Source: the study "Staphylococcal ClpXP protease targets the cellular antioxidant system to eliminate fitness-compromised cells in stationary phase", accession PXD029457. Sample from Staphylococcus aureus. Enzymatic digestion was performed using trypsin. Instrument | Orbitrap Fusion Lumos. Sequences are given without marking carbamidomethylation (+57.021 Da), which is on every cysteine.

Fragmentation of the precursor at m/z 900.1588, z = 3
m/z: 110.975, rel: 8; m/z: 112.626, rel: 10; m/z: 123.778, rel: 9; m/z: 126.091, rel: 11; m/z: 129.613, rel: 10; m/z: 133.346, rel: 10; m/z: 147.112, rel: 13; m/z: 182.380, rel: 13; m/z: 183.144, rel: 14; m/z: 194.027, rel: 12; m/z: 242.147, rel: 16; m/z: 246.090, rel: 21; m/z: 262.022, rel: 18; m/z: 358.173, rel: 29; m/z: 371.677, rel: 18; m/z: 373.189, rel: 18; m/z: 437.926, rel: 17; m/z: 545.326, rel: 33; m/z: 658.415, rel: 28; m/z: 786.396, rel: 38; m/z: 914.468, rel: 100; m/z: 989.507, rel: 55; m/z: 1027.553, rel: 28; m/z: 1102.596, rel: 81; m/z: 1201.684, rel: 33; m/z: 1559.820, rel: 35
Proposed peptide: K(ac)AMLEDLAILTGAQVITDDLGLDLK [0.35]; or something else [0.65]
Peak identities: y1 +K at 147.112, y5 at 545.326, y6 +L at 658.415, y9 +TDD at 989.507, y10 +I at 1102.596, y11 +V at 1201.684, b2 +K(ac)A at 242.147, b3 +M at 373.189, b8 at 914.468, b9 +I at 1027.553, int TGAQ at 358.173, Imm-K(ac)-NH3 at 126.091